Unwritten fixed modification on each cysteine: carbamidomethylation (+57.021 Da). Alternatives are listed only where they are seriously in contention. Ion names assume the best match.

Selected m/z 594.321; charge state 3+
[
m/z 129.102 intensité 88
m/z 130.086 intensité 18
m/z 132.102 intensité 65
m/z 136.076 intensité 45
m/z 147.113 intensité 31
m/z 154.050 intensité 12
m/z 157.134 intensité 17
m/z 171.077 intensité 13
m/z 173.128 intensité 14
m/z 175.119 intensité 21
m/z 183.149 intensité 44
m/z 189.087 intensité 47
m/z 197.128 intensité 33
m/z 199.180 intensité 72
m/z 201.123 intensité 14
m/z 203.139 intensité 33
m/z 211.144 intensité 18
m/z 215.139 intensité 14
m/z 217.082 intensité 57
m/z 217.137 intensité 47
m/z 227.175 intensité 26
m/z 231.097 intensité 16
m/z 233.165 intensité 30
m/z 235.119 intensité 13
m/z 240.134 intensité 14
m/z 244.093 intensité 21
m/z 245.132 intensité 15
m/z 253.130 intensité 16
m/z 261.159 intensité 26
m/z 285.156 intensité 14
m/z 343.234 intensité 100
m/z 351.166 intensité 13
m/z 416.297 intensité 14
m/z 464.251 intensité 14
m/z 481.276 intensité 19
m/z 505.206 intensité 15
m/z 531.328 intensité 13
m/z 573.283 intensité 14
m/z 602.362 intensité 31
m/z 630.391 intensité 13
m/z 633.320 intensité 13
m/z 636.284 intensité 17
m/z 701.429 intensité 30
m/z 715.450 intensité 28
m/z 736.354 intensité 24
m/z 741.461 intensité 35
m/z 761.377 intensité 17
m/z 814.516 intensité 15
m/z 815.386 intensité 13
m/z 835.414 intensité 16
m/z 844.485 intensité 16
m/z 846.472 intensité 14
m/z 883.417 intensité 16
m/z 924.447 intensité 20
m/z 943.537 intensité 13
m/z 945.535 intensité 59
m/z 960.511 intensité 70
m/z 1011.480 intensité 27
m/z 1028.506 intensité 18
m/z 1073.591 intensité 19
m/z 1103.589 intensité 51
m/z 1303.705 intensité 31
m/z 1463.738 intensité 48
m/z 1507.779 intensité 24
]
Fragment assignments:
  132.102 y1 +L
  203.139 y2 +A
  573.283 b5
  736.354 b6 +Y
  883.417 b7 +F
  1011.480 b8 +Q
  1507.779 b13
  761.377 y14-18(2+)
  343.234 a3
  136.076 immonium Y
Leading candidate: KIESDYFQKPISAAAL
Certainty: 90%
Not ruled out: nothing close
Modified residues: none | Formula: C82H129N19O25 | Explained intensity: 21% | Backbone bonds with an ion: 7 of 15 | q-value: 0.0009 | Protein match: Uncharacterized protein (NEMVEDRAFT_v1g245614, A7SJ78) | Location: 49-64 | Species: Nematostella vectensis | Observed mass: 1779.941 Da

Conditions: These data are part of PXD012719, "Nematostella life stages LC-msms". Organism: Nematostella vectensis. Enzymatic digestion was performed using trypsin. For these measurements the instrument was Q Exactive. Peaks come from MaxQuant's processed lists, in which most multiply charged fragments are given as 1+.